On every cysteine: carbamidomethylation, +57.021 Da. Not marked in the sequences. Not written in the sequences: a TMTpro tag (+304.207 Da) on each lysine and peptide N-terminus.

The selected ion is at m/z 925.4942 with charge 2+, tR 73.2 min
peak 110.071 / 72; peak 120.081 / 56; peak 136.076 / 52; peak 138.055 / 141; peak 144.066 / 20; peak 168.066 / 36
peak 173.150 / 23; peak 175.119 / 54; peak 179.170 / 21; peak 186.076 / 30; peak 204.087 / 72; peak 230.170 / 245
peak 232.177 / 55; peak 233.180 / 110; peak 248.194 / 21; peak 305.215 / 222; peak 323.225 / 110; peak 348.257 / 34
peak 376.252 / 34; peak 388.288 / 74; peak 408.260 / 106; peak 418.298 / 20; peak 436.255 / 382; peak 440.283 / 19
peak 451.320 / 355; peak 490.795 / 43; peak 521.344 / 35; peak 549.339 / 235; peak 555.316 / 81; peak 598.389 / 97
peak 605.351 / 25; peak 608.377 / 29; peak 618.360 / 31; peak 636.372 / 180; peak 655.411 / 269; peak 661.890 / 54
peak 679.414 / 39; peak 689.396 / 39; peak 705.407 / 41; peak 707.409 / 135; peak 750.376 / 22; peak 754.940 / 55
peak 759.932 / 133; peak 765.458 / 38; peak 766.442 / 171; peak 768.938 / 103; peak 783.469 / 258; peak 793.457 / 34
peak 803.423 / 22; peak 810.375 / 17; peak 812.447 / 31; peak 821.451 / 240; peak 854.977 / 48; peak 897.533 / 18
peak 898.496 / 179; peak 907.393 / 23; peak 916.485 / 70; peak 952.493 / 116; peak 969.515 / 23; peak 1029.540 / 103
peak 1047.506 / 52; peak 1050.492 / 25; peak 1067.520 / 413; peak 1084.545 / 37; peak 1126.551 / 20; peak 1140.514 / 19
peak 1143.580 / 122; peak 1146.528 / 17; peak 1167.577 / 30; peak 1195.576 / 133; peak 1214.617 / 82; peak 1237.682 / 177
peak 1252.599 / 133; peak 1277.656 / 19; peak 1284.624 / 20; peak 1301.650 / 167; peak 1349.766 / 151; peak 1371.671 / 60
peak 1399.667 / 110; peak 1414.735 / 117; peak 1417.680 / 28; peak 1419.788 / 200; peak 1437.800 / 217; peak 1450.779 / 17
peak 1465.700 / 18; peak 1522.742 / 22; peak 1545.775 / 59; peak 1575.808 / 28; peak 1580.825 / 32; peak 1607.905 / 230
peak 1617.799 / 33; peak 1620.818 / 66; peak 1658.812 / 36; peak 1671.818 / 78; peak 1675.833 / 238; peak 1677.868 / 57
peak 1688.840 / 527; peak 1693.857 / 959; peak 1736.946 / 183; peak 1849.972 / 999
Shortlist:
- MLSANMDQGFK | 0.99
Modified residues: only the fixed ones; Elemental formula: C68[13C]14H134N16[15N]4O23S2; Matched intensity: 52%; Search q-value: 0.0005; Protein's organism: Rattus norvegicus; Termini: one end was not made by the enzyme
Fragment annotation:
- 1849.972: precursor
- 1067.520: b7
- 436.255: b1
- 451.320: y1
- 655.411: y3
- 783.469: y4
- 821.451: b5
- 549.339: b2
- 305.215: cleaved tag
- 636.372: b3
- 898.496: y5
- 766.442: y4-NH3
- 1301.650: y9
- 707.409: b4
- 1252.599: b9
- 1195.576: b8
- 1143.580: y7
- 1414.735: y10
- 952.493: b6
- 1399.667: b10
- 408.260: a1
- 1029.540: y6
- 598.389: y2
- 1214.617: y8
- 916.485: precursor-H2O^2
- 1371.671: a10
- 120.081: immonium F
- 689.396: b4-H2O
- 679.414: a4
- 765.458: y4-H2O
- 521.344: a2
- 793.457: a5
- 618.360: b3-H2O
- 1167.577: a8
- 608.377: a3
- 1050.492: b7-NH3
- 1126.551: y7-NH3
- 1284.624: y9-NH3

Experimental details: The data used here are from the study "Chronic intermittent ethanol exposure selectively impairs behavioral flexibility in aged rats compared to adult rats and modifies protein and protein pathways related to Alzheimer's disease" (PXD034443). The specimen is from Rattus norvegicus. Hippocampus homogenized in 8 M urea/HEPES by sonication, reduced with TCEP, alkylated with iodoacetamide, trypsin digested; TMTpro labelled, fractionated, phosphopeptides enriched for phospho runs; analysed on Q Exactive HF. The sample: material: hippocampus; time: young adult (8 weeks old at start); tmt mix: ethanol gavage and water gavage rats; fraction: 11. Cleavage enzyme: trypsin. The experiment used Q Exactive HF as its mass spectrometer.